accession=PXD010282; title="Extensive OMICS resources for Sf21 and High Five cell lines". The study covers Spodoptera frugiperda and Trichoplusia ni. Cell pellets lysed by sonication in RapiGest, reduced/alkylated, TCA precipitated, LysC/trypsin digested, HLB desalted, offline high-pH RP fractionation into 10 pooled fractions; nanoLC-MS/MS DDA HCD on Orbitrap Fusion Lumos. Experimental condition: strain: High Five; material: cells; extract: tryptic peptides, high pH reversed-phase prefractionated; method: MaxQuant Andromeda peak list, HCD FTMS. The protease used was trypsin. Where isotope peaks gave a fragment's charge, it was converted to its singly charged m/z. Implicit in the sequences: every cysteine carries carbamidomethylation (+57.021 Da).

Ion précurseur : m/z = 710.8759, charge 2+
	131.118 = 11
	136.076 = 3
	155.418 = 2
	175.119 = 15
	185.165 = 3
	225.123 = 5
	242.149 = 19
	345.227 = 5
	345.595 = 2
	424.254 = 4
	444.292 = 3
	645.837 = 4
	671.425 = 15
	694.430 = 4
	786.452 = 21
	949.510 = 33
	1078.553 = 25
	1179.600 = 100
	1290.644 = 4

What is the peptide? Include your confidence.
{"IQTEYDNLVAVR": "99%"}

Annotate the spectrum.
175.119 y1; 345.227 y3; 444.292 y4; 671.425 y6; 786.452 y7; 949.510 y8; 1078.553 y9; 1179.600 y10; 242.149 b2; 1290.644 y11-17; 225.123 b2-17; 136.076 immonium Y

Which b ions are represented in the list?
b2.

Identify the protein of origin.
phosphatidylinositol-3,4-bisphosphate 4-phosphatase (LOC113508359, A0A7E5X1S8, Trichoplusia ni), residues 519 to 530.

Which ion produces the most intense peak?
m/z 1179.600 = y10; the last 10 residues (TEYDNLVAVR), charge 1+.

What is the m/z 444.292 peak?
m/z 444.292: y4, the last 4 residues (VAVR), charge 1+.